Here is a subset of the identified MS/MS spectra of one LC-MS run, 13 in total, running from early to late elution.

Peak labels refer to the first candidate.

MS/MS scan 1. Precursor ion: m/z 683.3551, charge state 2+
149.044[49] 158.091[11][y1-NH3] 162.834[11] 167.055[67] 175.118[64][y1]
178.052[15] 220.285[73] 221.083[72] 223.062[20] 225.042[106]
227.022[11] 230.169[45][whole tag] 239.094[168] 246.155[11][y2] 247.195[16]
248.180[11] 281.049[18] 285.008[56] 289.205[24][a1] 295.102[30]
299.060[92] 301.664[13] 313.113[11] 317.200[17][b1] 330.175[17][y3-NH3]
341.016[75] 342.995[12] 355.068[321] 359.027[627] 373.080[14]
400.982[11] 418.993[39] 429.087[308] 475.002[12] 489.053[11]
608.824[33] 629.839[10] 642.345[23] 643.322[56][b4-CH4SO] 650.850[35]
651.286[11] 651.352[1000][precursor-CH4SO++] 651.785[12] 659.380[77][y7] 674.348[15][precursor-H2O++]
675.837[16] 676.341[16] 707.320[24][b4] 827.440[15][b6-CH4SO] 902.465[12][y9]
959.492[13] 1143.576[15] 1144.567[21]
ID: [TMT6plex]-SM[Oxidation]QDALGATAR
Probability correct: 90%
Intensity explained: 36% | Cleavages seen: 5 of 10 | From protein: DNA ligase (ligA, A0ABX6ND56) | Organism: Oceanidesulfovibrio marinus | Residues the ladder does not order: Q3-D4, A5-T9

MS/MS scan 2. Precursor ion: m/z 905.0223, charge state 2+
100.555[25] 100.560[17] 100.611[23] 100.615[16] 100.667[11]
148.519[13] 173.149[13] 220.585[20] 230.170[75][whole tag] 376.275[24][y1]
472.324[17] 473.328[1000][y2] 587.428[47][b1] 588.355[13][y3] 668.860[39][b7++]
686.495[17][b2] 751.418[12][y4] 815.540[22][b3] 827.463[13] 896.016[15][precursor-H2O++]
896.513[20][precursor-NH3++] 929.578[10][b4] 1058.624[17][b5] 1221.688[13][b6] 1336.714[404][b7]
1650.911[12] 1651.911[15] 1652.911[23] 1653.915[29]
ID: [TMT6plex]-K[TMT6plex]VENEYDPK[TMT6plex]
Probability correct: 99%
Intensity explained: 87% | Cleavages seen: 8 of 8 | From protein: 2-amino-3,7-dideoxy-D-threo-hept-6-ulosonate synthase (DQK91_05055, A0A6P1ZNY8) | Organism: Oceanidesulfovibrio marinus | Residues the ladder does not order: none

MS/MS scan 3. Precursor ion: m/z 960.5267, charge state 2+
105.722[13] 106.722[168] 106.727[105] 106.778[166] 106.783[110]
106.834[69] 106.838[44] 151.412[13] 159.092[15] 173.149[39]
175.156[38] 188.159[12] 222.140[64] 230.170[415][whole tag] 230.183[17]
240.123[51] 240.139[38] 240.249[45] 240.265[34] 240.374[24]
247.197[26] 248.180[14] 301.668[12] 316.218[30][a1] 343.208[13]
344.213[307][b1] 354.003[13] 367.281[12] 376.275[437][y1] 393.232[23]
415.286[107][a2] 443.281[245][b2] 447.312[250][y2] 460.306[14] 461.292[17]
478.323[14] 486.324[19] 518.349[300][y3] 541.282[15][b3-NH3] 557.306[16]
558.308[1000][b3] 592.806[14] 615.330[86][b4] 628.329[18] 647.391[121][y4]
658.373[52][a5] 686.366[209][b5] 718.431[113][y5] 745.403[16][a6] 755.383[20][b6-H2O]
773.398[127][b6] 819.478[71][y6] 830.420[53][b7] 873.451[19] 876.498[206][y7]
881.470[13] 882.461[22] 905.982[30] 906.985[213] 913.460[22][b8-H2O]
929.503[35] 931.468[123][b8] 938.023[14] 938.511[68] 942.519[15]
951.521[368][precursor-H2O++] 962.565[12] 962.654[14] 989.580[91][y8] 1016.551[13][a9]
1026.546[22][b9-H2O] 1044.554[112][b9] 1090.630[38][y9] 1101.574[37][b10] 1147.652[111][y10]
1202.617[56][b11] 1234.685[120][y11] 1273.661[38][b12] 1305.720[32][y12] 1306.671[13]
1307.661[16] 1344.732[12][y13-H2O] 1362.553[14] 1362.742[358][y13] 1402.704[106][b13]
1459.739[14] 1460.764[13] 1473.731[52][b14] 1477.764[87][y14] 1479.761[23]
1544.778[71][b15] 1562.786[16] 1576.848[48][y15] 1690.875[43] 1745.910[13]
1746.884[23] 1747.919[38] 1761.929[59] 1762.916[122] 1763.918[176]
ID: [TMT6plex]-NVDGASGTLGTAEAAK[TMT6plex]
Probability correct: 99%
Intensity explained: 72% | Cleavages seen: 15 of 15 | From protein: Tripartite tricarboxylate transporter substrate binding protein (DQK91_02360, A0A6P1ZLY0) | Organism: Oceanidesulfovibrio marinus | Residues the ladder does not order: none

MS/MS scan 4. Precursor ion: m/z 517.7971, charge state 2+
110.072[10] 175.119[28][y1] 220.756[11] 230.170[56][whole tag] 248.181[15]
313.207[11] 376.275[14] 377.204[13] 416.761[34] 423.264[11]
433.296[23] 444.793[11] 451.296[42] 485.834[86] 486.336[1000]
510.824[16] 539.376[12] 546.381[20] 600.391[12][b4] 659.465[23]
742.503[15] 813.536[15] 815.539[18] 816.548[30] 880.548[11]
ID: [TMT6plex]-ISGLMER
Probability correct: 90%
Intensity explained: 6% | Cleavages seen: 2 of 6 | From protein: Protein translocase subunit SecA (secA, A0A6P1ZP92) | Organism: Oceanidesulfovibrio marinus | Residues the ladder does not order: I1-L4, M5-E6

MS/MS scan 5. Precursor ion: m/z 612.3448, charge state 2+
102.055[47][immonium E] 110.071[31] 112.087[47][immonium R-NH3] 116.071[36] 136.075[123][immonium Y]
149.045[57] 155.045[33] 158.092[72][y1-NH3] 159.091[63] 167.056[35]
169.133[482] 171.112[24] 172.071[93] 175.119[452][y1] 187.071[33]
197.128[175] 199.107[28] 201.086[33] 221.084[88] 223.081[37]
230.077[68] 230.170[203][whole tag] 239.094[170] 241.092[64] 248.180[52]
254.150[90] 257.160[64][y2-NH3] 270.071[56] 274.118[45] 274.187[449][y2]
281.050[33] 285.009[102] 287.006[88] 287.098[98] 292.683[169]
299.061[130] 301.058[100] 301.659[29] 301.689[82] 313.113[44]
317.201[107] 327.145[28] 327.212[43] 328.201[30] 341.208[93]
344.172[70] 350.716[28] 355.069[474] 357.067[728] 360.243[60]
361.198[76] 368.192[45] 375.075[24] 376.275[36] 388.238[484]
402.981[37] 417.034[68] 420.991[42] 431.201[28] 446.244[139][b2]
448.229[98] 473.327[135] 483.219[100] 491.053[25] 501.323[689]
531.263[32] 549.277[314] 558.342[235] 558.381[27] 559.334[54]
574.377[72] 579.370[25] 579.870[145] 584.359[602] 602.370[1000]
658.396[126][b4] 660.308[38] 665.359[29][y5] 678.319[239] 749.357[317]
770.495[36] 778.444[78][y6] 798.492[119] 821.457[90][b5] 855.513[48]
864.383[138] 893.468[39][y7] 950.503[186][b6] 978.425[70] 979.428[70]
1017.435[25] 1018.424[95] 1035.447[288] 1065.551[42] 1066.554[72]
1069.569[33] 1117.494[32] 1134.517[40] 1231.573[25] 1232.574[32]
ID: [TMT6plex]-TDLVYEVR
Probability correct: 99%
Intensity explained: 17% | Cleavages seen: 7 of 7 | Residues the ladder does not order: none

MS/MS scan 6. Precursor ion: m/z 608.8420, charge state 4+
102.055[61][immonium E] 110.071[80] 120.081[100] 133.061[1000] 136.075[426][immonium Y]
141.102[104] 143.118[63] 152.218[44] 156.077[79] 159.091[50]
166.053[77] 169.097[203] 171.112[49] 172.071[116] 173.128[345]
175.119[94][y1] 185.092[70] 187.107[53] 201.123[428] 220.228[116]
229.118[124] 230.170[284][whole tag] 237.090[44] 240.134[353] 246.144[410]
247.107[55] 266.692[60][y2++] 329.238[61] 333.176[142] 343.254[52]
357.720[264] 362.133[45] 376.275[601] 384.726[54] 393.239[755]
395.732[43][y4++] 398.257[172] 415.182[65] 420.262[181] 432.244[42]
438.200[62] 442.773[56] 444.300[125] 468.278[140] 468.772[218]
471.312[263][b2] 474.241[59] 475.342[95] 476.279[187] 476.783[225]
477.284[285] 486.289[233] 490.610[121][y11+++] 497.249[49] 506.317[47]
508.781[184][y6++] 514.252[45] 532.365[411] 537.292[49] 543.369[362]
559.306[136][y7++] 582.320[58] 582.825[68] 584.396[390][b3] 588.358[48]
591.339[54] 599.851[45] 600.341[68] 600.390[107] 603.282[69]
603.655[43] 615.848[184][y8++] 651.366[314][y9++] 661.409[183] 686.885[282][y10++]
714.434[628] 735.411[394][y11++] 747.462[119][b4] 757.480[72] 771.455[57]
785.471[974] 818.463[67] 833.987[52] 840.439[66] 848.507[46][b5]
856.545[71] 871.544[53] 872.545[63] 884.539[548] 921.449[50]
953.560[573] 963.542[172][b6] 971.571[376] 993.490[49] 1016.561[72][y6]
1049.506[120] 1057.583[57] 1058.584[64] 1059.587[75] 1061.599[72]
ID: [TMT6plex]-QILYTDPAALTPEEEK[TMT6plex]R
Probability correct: 98%
Intensity explained: 21% | Cleavages seen: 13 of 16 | Residues the ladder does not order: Q1-I2, P12-E13

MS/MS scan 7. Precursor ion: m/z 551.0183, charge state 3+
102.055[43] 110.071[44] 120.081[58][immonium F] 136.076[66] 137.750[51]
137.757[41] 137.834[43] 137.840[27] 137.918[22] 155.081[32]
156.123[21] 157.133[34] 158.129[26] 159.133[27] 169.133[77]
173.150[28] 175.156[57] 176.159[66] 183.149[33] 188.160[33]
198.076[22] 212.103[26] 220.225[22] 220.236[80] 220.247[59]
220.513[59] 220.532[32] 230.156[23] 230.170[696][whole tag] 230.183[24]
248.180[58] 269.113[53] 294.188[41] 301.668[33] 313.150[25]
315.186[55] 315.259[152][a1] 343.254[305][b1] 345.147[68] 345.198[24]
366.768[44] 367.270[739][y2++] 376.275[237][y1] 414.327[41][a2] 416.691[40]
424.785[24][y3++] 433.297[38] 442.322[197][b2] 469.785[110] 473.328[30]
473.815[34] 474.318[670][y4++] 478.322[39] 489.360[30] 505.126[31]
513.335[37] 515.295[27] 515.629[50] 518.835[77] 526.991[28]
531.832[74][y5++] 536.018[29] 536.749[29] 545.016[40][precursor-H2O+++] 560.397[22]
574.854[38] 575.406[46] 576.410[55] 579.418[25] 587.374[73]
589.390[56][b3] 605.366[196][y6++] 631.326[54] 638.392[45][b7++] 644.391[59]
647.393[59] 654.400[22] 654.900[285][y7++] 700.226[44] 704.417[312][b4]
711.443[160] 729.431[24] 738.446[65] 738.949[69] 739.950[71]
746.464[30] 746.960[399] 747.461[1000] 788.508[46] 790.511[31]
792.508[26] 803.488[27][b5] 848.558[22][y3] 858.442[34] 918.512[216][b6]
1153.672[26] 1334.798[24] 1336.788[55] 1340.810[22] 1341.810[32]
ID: [TMT6plex]-LVFDVDK[TMT6plex]K[TMT6plex]
Probability correct: 99%
Intensity explained: 48% | Cleavages seen: 7 of 7 | Residues the ladder does not order: none

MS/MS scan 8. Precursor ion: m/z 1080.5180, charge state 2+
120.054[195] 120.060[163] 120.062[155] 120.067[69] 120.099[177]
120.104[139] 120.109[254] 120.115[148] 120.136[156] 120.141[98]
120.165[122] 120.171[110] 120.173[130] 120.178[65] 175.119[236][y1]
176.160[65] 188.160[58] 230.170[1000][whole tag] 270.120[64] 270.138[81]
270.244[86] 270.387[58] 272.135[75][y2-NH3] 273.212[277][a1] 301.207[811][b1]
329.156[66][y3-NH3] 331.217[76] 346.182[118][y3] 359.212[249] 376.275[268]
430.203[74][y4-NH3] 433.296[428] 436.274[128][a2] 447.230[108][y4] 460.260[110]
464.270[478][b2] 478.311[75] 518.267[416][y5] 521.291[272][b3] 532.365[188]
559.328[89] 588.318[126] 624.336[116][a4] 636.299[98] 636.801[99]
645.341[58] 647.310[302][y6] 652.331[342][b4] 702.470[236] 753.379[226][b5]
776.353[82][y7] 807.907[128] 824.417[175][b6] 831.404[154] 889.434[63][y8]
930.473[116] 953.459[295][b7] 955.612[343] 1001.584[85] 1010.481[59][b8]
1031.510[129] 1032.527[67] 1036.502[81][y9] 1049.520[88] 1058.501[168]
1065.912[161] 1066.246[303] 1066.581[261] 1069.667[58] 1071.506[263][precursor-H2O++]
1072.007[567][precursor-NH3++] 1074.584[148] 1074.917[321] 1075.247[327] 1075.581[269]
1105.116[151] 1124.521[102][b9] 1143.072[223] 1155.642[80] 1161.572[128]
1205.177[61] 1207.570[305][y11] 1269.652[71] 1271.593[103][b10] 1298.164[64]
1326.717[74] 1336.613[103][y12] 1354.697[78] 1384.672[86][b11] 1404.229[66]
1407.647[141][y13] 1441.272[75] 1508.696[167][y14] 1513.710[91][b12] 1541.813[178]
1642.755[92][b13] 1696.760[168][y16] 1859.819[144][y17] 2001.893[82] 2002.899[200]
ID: [TMT6plex]-AYGMTAEGNFLEEATGNR
Probability correct: 99%
Intensity explained: 47% | Cleavages seen: 16 of 17 | Residues the ladder does not order: G16-N17
Probable second peptide in the scan: [TMT6plex]-ETQGGEVTPSGWRPGSTTLNPGVGLVGK[TMT6plex]/3 at m/z 1080.59, with 376.275 y1, 433.296 y2, 460.260 b2, 532.365 y3, 588.318 b3, 645.341 b4, 702.470 y5, 831.404 b6, 930.473 b7, 955.612 y8

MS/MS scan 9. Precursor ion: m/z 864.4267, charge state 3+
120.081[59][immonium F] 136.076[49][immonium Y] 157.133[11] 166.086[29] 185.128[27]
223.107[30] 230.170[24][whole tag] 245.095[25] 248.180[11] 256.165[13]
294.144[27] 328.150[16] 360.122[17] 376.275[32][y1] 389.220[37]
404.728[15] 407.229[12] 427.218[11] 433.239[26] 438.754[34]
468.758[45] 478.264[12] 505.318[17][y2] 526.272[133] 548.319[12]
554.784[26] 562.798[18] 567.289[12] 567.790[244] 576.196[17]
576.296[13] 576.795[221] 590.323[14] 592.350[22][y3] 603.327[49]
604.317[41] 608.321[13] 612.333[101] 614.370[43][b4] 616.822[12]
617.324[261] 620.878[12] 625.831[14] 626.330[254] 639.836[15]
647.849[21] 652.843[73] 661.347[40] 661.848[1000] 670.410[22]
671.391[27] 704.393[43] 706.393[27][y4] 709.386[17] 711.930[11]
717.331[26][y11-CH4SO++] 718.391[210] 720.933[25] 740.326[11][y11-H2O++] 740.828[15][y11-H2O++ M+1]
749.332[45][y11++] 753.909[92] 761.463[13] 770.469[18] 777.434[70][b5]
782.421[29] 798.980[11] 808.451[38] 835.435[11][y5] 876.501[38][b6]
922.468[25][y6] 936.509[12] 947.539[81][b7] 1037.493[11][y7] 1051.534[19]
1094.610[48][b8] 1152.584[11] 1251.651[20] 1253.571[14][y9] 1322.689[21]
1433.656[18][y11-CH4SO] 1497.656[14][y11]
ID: [TMT6plex]-SPSIYVAFPM[Oxidation]DTDSENSEK[TMT6plex]
Probability correct: 90%
Intensity explained: 16% | Cleavages seen: 13 of 18 | From protein: Isoleucine--tRNA ligase (ileS, A0A6P1ZMJ1) | Organism: Oceanidesulfovibrio marinus | Residues the ladder does not order: S1-I4, P9-M10, D11-T12

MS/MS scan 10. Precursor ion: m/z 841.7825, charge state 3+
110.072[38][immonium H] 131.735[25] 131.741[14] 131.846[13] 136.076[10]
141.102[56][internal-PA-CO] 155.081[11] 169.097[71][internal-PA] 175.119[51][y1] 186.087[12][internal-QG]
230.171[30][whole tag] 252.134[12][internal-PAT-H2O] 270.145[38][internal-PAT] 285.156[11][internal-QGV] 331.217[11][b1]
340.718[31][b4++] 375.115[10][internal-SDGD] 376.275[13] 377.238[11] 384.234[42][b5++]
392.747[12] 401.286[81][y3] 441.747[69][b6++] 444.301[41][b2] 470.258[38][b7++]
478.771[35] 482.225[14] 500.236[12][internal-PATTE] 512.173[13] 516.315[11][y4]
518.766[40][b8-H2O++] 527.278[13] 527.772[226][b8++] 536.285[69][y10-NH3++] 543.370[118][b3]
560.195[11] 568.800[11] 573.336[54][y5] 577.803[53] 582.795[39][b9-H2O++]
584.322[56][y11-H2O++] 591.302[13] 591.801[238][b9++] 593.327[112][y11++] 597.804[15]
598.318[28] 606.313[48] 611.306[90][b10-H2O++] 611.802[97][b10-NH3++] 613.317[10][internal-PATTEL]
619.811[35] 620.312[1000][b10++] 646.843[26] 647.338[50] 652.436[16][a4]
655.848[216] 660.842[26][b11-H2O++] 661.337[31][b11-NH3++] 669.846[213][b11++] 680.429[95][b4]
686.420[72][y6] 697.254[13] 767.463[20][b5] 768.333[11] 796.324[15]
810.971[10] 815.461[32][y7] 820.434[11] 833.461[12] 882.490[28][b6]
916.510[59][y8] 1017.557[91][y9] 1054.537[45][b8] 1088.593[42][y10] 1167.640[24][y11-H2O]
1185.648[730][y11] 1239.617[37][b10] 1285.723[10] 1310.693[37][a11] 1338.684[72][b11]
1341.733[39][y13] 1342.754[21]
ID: [TMT6plex]-TLVHSDGDQGVPATTELGDLIR
Probability correct: 99%
Intensity explained: 85% | Cleavages seen: 20 of 21 | From protein: HlyC/CorC family transporter (DQK91_20820, A0A6P1ZA33) | Organism: Oceanidesulfovibrio marinus | Residues the ladder does not order: none

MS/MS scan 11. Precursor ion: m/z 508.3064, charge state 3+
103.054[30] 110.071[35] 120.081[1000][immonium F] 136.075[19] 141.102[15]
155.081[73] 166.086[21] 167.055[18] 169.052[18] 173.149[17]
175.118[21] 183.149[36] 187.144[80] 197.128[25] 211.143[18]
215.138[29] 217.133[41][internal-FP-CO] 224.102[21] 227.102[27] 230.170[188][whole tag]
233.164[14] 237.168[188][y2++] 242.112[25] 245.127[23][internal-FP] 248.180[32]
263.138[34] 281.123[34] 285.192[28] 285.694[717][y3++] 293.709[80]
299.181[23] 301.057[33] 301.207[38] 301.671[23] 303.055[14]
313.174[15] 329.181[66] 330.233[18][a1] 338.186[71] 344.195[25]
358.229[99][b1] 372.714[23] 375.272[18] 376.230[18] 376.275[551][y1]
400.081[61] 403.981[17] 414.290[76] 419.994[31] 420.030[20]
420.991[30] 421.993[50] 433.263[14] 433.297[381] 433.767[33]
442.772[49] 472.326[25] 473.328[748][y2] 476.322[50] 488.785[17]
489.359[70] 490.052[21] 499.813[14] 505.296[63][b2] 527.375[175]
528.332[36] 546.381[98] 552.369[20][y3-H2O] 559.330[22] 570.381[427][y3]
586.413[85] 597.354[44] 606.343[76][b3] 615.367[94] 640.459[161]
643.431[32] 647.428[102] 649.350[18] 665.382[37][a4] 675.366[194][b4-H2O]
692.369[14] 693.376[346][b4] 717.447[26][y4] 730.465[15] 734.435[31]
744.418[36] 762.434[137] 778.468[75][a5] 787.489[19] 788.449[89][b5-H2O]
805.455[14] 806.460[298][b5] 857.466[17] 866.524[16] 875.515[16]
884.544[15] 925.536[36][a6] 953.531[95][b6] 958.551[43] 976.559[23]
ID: [TMT6plex]-QFTSLFPPK[TMT6plex]
Probability correct: 99%
Intensity explained: 62% | Cleavages seen: 8 of 8 | Residues the ladder does not order: none

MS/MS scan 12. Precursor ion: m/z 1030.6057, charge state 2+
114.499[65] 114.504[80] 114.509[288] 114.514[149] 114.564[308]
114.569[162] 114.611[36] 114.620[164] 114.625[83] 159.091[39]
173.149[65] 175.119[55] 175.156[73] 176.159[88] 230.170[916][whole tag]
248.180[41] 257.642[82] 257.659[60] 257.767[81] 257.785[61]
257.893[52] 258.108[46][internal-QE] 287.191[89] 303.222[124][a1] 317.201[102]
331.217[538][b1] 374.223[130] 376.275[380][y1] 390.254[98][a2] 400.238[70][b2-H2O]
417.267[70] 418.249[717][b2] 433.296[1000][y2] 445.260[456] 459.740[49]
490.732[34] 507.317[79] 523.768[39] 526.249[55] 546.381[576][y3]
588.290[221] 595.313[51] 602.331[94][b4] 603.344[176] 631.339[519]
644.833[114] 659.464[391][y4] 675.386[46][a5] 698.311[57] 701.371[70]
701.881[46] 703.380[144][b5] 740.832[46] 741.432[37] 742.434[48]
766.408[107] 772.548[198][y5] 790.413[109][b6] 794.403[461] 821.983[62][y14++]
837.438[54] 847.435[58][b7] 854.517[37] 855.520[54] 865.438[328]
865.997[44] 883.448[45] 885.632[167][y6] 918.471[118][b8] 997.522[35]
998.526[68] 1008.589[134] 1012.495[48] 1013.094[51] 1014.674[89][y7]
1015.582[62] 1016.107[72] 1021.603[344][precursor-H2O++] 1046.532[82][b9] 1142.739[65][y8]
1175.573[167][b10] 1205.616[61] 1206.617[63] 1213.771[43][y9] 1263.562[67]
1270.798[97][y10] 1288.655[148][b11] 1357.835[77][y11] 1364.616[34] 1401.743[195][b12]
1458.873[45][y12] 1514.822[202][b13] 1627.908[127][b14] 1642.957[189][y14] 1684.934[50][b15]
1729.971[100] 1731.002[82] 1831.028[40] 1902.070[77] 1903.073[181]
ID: [TMT6plex]-TSPSTSGAQELLLLGK[TMT6plex]
Probability correct: 99%
Intensity explained: 53% | Cleavages seen: 14 of 15 | Residues the ladder does not order: P3-S4

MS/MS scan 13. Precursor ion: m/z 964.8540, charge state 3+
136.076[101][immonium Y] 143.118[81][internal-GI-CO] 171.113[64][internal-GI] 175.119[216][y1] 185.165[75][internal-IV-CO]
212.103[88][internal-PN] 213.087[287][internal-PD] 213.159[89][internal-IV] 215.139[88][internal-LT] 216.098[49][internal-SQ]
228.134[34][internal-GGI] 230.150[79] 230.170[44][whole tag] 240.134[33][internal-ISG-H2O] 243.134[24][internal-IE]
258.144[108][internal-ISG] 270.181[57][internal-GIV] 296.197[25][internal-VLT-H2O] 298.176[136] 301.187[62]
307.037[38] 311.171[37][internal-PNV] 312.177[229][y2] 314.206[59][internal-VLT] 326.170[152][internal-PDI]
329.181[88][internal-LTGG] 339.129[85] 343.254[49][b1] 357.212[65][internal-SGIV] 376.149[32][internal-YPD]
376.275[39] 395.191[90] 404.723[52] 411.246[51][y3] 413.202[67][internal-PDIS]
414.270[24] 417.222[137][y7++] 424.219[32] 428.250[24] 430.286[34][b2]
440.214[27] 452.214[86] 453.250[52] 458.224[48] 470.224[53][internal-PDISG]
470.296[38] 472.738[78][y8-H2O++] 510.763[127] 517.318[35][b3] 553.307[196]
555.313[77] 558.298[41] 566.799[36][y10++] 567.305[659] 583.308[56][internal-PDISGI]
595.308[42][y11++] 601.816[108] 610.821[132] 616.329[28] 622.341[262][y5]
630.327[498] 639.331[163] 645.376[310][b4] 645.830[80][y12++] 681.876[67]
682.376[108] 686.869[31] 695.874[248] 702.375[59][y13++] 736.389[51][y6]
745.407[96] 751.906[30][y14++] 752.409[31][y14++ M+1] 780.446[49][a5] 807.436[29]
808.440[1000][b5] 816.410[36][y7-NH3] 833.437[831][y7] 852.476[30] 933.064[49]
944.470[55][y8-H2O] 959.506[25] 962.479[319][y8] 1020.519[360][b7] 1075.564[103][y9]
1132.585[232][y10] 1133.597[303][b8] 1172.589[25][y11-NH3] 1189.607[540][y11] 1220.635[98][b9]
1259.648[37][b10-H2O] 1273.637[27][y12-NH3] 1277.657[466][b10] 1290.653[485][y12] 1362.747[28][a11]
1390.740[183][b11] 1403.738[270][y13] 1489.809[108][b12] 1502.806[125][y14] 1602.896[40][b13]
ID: [TMT6plex]-LSSQYPDISGIVLTGGIEPNPNVHR
Probability correct: 99%
Intensity explained: 72% | Cleavages seen: 22 of 24 | From protein: Phosphate acetyltransferase (E8L03_10970, A0ABX6NIH9) | Organism: Oceanidesulfovibrio marinus | Residues the ladder does not order: P6-D7, P21-N22

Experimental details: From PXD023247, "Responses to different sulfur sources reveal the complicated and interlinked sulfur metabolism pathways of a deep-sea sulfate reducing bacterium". Taxon: Oceanidesulfovibrio marinus. Sample conditions: run type: fraction series; strain: CS1; material: cells. The proteins were cleaved with trypsin. Instrument and fragmentation method: Q Exactive Plus, HCD.